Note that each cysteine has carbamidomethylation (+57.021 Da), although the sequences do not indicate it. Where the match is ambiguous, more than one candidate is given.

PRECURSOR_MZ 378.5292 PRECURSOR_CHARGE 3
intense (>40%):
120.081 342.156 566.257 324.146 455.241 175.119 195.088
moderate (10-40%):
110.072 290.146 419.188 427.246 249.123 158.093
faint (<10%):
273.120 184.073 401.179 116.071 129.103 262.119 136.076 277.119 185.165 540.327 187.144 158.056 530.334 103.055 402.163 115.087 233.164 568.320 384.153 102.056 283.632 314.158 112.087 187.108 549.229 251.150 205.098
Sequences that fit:
- HGFLIFEDR	0.99
Mods: none
Molecular formula: C53H76N14O14
Calculated monoisotopic mass: 1132.5665 Da
Matched intensity: 90%
Cleavages seen: 7 of 8
Source protein: Orotidine 5'-phosphate decarboxylase (pyr-4, P05035)
Position in protein: 98-106
Species: Neurospora crassa
Precursor neutral mass: 1132.566 Da
Peak annotations: y1 at 175.119, y2 at 290.146, y3 at 419.188, y4 at 566.257, y4^2 at 283.632, b2 at 195.088, b3 at 342.156, b4 at 455.241, b5 at 568.320, y1-NH3 at 158.093, y2-NH3 at 273.120, y3-H2O at 401.179, y3-NH3 at 402.163, y4-NH3 at 549.229, b3-H2O at 324.146, a3 at 314.158, a4 at 427.246, a5 at 540.327, internal-GF at 205.098, internal-FE-CO at 249.123, internal-FE at 277.119, immonium E at 102.056, immonium H at 110.072, immonium R-NH3 at 112.087, immonium F at 120.081

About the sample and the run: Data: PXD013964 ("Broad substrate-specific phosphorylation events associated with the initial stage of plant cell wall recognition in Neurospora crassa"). This one is from Neurospora crassa. Experimental condition: strain: FGSC 2489; genotype: wild type; medium: Vogel's salts, pre-grown on 2% sucrose; treatment: D-galacturonic acid + L-rhamnose; dose: 1 mM each; time: 2 minute. The digestion used trypsin. Acquisition instrument: Q Exactive.